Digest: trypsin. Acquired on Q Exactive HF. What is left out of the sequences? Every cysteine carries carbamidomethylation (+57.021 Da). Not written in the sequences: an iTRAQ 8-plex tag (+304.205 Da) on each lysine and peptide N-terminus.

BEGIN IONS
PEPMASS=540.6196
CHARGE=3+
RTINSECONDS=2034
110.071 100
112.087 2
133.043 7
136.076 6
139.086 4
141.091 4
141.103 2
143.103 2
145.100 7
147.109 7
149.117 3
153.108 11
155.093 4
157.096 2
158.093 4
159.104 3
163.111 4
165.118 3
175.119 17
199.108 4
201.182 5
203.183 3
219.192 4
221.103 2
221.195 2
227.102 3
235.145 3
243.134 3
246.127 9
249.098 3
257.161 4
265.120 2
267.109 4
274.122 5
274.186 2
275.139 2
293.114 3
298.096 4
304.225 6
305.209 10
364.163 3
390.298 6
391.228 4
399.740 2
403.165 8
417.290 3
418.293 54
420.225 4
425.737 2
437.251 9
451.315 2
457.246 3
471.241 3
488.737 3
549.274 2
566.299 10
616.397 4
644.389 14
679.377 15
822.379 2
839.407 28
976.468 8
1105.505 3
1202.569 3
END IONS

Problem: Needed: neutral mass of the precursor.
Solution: 1618.837 Da, i.e. (m/z − 1.00728) × 3.

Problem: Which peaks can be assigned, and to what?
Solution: y1 = 175.119; y2 = 274.186; y3 = 437.251; y4 = 566.299; y5 = 679.377; y6 = 839.407; y7 = 976.468; y7^2 = 488.737; y8 = 1105.505; y9 = 1202.569; b1 = 418.293; b3 = 644.389; b4^2 = 391.228; b5^2 = 471.241; y1-NH3 = 158.093; y2-NH3 = 257.161; y3-NH3 = 420.225; y4-NH3 = 549.274; y4-NH3^2 = 275.139; y6-NH3 = 822.379; a1 = 390.298; a3 = 616.397; int(PE-CO) = 199.108; int(PE) = 227.102; int(IE) = 243.134; int(CI-CO) = 246.127; int(EH-H2O) = 249.098; int(EY-CO) = 265.120; int(EH) = 267.109; int(CI) = 274.122; int(EY) = 293.114; int(HC) = 298.096; int(PEH) = 364.163; int(CIE) = 403.165; Imm-H = 110.071; Imm-R-NH3 = 112.087; Imm-C(cam) = 133.043; Imm-Y = 136.076

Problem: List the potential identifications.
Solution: LPEHCIEYVR - 0.99

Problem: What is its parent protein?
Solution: NEDD8-activating enzyme E1 catalytic subunit (UBA3, A0A452ENQ2), residues 250 to 259.

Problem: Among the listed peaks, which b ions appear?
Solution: b1, b3, b4 and b5.